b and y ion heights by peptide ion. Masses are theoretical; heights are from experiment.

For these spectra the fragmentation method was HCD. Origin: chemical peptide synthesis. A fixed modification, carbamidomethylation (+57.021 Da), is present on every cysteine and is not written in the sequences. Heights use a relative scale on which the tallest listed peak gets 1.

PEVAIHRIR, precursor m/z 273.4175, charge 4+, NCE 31
175.1190 [0.30] y1
194.4592 [0.06] y4^3
222.6557 [0.08] y3^2
227.1026 [0.63] b2
288.2030 [0.18] y2
291.1852 [1.00] y4^2
326.1711 [0.29] b3
347.7272 [0.31] y5^2
383.2458 [0.61] y6^2
397.2082 [0.07] b4
432.7800 [0.07] y7^2
444.3041 [0.04] y3
581.3630 [0.04] y4

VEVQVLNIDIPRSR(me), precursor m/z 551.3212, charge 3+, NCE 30
229.1183 [0.57] b2
265.1639 [0.01] y4^2
321.7059 [0.30] y5^2
328.1867 [0.07] b3
379.2194 [0.03] y6^2
435.7614 [0.04] y7^2
456.2453 [0.07] b4
492.7829 [0.20] y8^2
529.3205 [0.05] y4
549.3250 [0.67] y9^2
555.3137 [0.04] b5
598.8591 [0.86] y10^2
642.4045 [0.18] y5
662.8884 [0.78] y11^2
712.4226 [1.00] y12^2
757.4315 [0.03] y6
776.9439 [0.25] y13^2
782.4407 [0.04] b7
984.5585 [0.01] y8

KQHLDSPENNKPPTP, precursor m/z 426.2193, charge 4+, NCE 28
116.0706 [1.00] y1
217.1183 [0.02] y2
311.6690 [0.08] b5^2
355.1850 [0.13] b6^2
394.2197 [0.10] b3
403.7114 [0.15] b7^2
411.2238 [0.08] y4
431.2178 [0.03] b11^3
463.5688 [0.16] b12^3
468.2327 [0.18] b8^2
495.9197 [0.06] b13^3
507.3038 [0.05] b4
525.2542 [0.08] b9^2
529.6022 [0.04] b14^3
539.3188 [0.05] y5
582.2756 [0.07] b10^2
622.3307 [0.08] b5
646.3231 [0.03] b11^2
694.8495 [0.04] b12^2
709.3628 [0.14] b6
935.4581 [0.02] b8

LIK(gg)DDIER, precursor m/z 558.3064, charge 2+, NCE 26
175.1190 [0.06] y1
227.1754 [0.19] b2
304.1616 [0.04] y2
417.2456 [0.06] y3
445.2223 [0.43] y6^2
469.3133 [0.12] b3
501.7644 [0.37] y7^2
532.2725 [0.09] y4
584.3402 [0.01] b4
647.2995 [0.40] y5
699.3672 [0.03] b5
812.4512 [0.01] b6
889.4374 [1.00] y6
941.4938 [0.02] b7
1002.5214 [0.07] y7

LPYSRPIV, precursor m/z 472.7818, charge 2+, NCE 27
211.1441 [0.06] b2
357.7003 [0.04] b6^2
367.7134 [0.01] y6^2
414.2423 [0.02] b7^2
416.2398 [1.00] y7^2
571.3562 [0.13] y5
617.3406 [0.02] b5
734.4196 [0.30] y6
831.4723 [0.17] y7

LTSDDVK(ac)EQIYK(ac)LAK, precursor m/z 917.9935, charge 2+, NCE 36
147.1128 [0.34] y1
215.1390 [0.58] b2
218.1499 [0.62] y2
331.2340 [0.63] y3
501.3395 [0.90] y4
532.2249 [0.19] b5
631.2933 [0.05] b6
664.4028 [1.00] y5
777.4869 [0.42] y6
905.5455 [0.52] y7
1034.5880 [0.78] y8
1204.6936 [0.80] y9
1303.7620 [0.12] y10
1418.7889 [0.06] y11
1620.8479 [0.04] y13

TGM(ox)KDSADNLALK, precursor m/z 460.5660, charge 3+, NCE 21
147.1128 [0.22] y1
159.0764 [0.25] b2
222.6627 [0.02] y4^2
260.1969 [0.15] y2
275.1205 [0.09] b5^2
279.6841 [0.05] y5^2
306.1118 [0.02] b3
318.6365 [0.13] b6^2
331.2340 [0.42] y3
337.1976 [0.10] y6^2
354.1551 [0.22] b7^2
372.7162 [0.05] y7^2
411.6685 [0.31] b8^2
416.2322 [0.04] y8^2
434.2068 [0.02] b4
444.3181 [0.23] y4
468.6900 [0.26] b9^2
525.2321 [0.16] b10^2
537.7931 [0.18] y10^2
549.2337 [0.08] b5
558.3610 [0.38] y5
560.7506 [0.13] b11^2
611.3108 [0.68] y11^2
617.2926 [0.03] b12^2
636.2657 [0.12] b6
639.8215 [1.00] y12^2
673.3879 [0.75] y6
707.3029 [0.08] b7
744.4250 [0.15] y7
822.3298 [0.07] b8
831.4570 [0.06] y8
936.3727 [0.10] b9
946.4840 [0.02] y9
1120.4939 [0.02] b11

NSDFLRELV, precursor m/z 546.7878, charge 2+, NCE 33
118.0863 [0.23] y1
202.0822 [0.49] b2
231.1703 [0.07] y2
317.1092 [0.17] b3
367.1850 [0.01] b6^2
388.7369 [0.01] y6^2
431.7063 [0.04] b7^2
464.1776 [0.03] b4
516.3140 [0.38] y4
629.3981 [0.57] y5
733.3628 [0.07] b6
776.4665 [0.93] y6
862.4053 [0.35] b7
891.4935 [1.00] y7
975.4894 [0.10] b8
978.5255 [0.31] y8